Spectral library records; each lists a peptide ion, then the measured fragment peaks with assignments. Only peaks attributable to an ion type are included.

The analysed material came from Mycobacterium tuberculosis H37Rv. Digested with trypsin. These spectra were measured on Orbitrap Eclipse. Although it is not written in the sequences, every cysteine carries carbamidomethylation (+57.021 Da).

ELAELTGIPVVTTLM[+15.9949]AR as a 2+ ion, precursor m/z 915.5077
175.119 6 y1
215.139 11 a2
243.134 9 b2
268.166 5 int GIP
296.161 5 b3-H2O
314.172 12 b3
401.205 6 int ELTG
415.221 5 a4
425.206 4 b4-H2O
443.214 11 b4
639.339 4 b6-H2O
696.358 9 b7-H2O
708.378 4 y6
714.367 10 b7
807.439 5 y7
939.564 100 y9-CH4SO
1003.563 90 y9
1052.644 5 y10-CH4SO
1109.671 19 y11-CH4SO
1116.647 4 y10
1173.668 17 y11
1210.718 20 y12-CH4SO
1274.706 14 y12
1323.803 6 y13-CH4SO
How sure: 99%